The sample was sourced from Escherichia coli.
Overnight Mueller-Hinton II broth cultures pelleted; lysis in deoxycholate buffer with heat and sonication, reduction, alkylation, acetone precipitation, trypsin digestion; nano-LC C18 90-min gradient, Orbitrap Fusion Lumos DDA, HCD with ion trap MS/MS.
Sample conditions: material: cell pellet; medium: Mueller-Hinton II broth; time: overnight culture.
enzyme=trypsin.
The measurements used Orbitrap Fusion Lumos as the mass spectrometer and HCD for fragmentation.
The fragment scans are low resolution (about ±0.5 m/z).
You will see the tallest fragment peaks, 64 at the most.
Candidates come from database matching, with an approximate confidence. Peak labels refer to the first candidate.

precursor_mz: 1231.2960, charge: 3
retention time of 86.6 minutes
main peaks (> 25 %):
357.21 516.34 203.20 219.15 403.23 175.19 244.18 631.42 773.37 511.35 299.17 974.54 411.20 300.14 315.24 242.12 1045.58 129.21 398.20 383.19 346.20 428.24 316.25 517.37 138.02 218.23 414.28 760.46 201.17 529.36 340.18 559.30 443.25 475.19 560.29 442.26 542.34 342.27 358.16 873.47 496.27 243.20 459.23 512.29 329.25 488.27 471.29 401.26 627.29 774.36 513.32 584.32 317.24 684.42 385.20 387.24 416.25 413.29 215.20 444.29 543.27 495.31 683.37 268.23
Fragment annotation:
218.23	y2
346.20	y3
403.23	y4
516.34	y5
631.42	y6
760.46	y7
873.47	y8
974.54	y9
1045.58	y10
203.20	b2
559.30	b5
329.25	y3-NH3
385.20	y4-H2O
175.19	a2
416.25	a4
Putative IDs:
1. AMLQDIATLTGGTVISEEIGM[Oxidation]ELEKATLEDLGQAK, probability 90%
Formula: C157H267N39O58S2
Matched intensity: 27%
Bonds covered: 11 of 34
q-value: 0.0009
Order not shown by the fragments: A1-M2, L3-D5, I6-K25, A34-K35